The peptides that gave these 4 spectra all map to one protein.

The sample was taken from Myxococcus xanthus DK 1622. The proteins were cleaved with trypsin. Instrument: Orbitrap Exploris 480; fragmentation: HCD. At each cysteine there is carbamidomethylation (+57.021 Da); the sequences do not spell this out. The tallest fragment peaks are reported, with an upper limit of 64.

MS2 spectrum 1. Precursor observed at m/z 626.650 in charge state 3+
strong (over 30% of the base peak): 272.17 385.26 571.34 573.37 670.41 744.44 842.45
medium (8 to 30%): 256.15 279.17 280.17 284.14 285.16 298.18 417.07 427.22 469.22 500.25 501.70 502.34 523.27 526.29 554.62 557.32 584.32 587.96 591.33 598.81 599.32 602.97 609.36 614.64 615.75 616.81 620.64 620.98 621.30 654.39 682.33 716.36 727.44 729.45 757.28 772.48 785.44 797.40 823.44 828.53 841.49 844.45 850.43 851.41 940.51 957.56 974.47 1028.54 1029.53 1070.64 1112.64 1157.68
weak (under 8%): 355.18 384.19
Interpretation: VGQPWGGPAWGDVWLPR
Conf.: good
Interpreted peaks:
m/z 571.34: y4
m/z 842.45: y7
m/z 272.17: y2
m/z 670.41: y5
m/z 385.26: y3
m/z 1028.54: y8
m/z 785.44: y6
m/z 850.43: b9
m/z 682.33: b7
m/z 284.14: int. PW
m/z 797.40: y14^2
m/z 598.81: y10^2
m/z 620.98: precursor-17^3
m/z 285.16: b3
m/z 469.22: int. GQPW
m/z 256.15: int. PW-28
m/z 355.18: int. PAW

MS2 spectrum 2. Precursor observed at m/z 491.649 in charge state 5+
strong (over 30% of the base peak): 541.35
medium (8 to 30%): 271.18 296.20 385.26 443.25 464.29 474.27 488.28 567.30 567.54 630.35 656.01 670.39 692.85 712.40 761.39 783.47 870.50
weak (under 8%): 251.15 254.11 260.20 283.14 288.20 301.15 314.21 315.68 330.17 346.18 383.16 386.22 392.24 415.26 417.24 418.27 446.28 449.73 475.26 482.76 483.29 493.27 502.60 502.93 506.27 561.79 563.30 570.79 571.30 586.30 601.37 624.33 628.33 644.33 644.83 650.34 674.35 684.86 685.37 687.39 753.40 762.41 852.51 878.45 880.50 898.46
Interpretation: GMDGKPIKDQPFELHMPDGTIK
Conf.: firm
Interpreted peaks:
m/z 630.35: y6
m/z 656.01: y17^3
m/z 761.39: y7
m/z 692.85: y12^2
m/z 418.27: y4
m/z 449.73: y8^2
m/z 315.68: y6^2
m/z 570.79: y10^2
m/z 506.27: y9^2
m/z 561.79: y10-18^2
m/z 878.45: y15^2
m/z 898.46: y8
m/z 644.83: y11^2 M+1
m/z 644.33: y11^2
m/z 260.20: y2
Likely also present: LSLEPVAVR/2 at m/z 492.30, with b3 314.21, b4 443.25, y5 541.35, y6 670.39, y7 783.47, y8 870.50

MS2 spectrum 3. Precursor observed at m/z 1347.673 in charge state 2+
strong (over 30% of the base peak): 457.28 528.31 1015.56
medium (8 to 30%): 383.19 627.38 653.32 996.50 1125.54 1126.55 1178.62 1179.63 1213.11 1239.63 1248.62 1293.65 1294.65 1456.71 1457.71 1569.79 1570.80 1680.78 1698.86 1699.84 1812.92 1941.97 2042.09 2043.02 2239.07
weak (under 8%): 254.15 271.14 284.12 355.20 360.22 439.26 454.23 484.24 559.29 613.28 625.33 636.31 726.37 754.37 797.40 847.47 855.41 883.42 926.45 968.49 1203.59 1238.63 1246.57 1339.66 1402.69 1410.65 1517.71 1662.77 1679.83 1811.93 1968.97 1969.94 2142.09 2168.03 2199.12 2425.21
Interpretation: AQAPEGVTELELYDYPAGYVAPGVGK
Conf.: firm
Interpreted peaks:
m/z 457.28: y5
m/z 1015.56: y11
m/z 528.31: y6
m/z 1457.71: y14 M+1
m/z 1456.71: y14
m/z 1179.63: y12 M+1
m/z 1294.65: y13 M+1
m/z 653.32: b7
m/z 1178.62: y12
m/z 1293.65: y13
m/z 1569.79: y15
m/z 627.38: y7
m/z 1126.55: b11 M+1
m/z 1239.63: b12 M+1
m/z 383.19: int. PEGV
m/z 996.50: b10
m/z 1125.54: b11
m/z 271.14: b3
m/z 847.47: y9
m/z 1238.63: b12
m/z 883.42: b9
m/z 284.12: int. PEG
m/z 613.28: int. PEGVTE
m/z 1811.93: y17
m/z 754.37: b8
m/z 1662.77: b15-17
m/z 254.15: int. PGV
m/z 484.24: int. PEGVT
m/z 559.29: int. PAGYVA
m/z 360.22: y4
m/z 625.33: a7
m/z 1203.59: y23-18^2

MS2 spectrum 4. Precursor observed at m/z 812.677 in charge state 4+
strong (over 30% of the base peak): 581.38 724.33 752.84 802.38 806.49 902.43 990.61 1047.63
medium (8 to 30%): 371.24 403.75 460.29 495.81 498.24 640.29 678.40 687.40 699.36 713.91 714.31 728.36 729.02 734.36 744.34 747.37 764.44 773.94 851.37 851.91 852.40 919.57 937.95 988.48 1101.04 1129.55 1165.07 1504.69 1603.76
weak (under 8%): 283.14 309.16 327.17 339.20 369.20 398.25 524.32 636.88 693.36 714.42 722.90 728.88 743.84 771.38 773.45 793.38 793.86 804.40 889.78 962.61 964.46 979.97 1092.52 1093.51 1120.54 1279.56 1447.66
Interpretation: RLTPLPQLAGPQTATVVGPAGEEIHTDEHGR
Conf.: firm
Interpreted peaks:
m/z 802.38: y15^2
m/z 752.84: y14^2
m/z 581.38: b5
m/z 990.61: b9
m/z 1047.63: b10
m/z 724.33: y13^2
m/z 902.43: y17^2
m/z 806.49: b7
m/z 937.95: y18^2
m/z 919.57: b8
m/z 851.91: y16^2
m/z 988.48: y19^2
m/z 460.29: b8^2
m/z 764.44: b15-18^2
m/z 1101.04: y21^2
m/z 1129.55: y22^2
m/z 851.37: y7
m/z 1504.69: y14
m/z 734.36: y21^3
m/z 403.75: b7^2
m/z 371.24: b3
m/z 687.40: b13^2
m/z 678.40: b13-18^2
m/z 713.91: b14-18^2
m/z 498.24: y4
m/z 773.94: b15^2 M+1
m/z 495.81: b9^2
m/z 640.29: y11^2
m/z 1165.07: y23^2
m/z 714.31: y6
m/z 744.34: y14-18^2 M+1
m/z 1603.76: y15
m/z 773.45: b15^2
m/z 1093.51: y9
m/z 1279.56: y11
m/z 1447.66: y13
m/z 1120.54: y22-18^2
m/z 283.14: int. GPQ
m/z 889.78: y26^3
m/z 964.46: y8
m/z 743.84: y14-18^2
m/z 962.61: a9
m/z 793.86: y15-17^2
m/z 793.38: y15-18^2
m/z 1092.52: y21-17^2
m/z 979.97: y19-17^2
m/z 339.20: int. LPQ
m/z 524.32: b10^2
m/z 369.20: y3
m/z 636.88: b12^2

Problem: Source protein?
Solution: Rhs element Vgr family protein (MXAN_5573, Q1D0W1).

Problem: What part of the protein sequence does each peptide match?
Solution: AQAPEGVTELELYDYPAGYVAPGVGK (247-272), RLTPLPQLAGPQTATVVGPAGEEIHTDEHGR (360-390), VGQPWGGPAWGDVWLPR (413-429), GMDGKPIKDQPFELHMPDGTIK (777-798).

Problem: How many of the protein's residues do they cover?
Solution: The protein has 833 residues and they cover 96 of them (12%).